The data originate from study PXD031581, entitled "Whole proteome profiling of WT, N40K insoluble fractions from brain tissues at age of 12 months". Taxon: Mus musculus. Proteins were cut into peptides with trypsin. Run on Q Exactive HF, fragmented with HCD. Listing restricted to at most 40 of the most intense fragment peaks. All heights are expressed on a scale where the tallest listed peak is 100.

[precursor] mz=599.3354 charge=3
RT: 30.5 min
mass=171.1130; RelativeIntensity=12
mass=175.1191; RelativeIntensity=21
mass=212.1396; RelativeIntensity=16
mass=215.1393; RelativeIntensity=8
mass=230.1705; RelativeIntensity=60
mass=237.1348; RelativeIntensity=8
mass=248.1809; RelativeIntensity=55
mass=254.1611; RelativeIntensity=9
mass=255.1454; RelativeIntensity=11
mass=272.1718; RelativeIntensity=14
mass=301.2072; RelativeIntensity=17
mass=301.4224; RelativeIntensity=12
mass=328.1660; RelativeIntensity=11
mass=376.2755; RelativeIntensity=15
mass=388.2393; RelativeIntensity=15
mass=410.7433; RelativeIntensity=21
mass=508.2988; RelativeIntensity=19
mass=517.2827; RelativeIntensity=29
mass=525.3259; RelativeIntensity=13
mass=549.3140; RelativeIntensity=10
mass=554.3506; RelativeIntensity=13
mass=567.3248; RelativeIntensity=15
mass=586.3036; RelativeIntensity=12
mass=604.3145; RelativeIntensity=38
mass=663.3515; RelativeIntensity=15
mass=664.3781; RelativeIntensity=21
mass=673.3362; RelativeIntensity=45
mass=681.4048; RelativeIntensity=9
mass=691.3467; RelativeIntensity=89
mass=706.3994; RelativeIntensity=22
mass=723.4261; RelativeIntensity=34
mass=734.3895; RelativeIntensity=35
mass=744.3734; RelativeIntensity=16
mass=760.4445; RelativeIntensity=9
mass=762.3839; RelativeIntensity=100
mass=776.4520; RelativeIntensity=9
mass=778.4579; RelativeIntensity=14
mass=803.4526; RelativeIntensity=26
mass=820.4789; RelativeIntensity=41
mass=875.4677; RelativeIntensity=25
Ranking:
  [+229.1629]-ASESSALTPPTPRPR, 99%
Chemical formula: C74[13C]4H131N22[15N]O25
Theoretical neutral mass: 1794.9791 Da
Precursor mass error: +2.9 ppm
Intensity explained: 77%
Bond coverage: 12 of 14
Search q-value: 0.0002
From protein: MICAL-like protein 1 (Micall1, Q8BGT6)
Location: 304-318
Residues whose order the peaks leave open: P10-T11, P12-R13
Peak identities: y1 175.1191; int LT 215.1393; cleaved tag 230.1705; y2-H2O 254.1611; y2-NH3 255.1454; y2 272.1718; b1 301.2072; b2 388.2393; y7 2+ 410.7433; y4-NH3 508.2988; b3 517.2827; y4 525.3259; int PPTPR 549.3140; b4-H2O 586.3036; b4 604.3145; a5 663.3515; b5-H2O 673.3362; b5 691.3467; y6-NH3 706.3994; y6 723.4261; a6 734.3895; b6-H2O 744.3734; b6 762.3839; y7-NH3 803.4526; y7 820.4789; b7 875.4677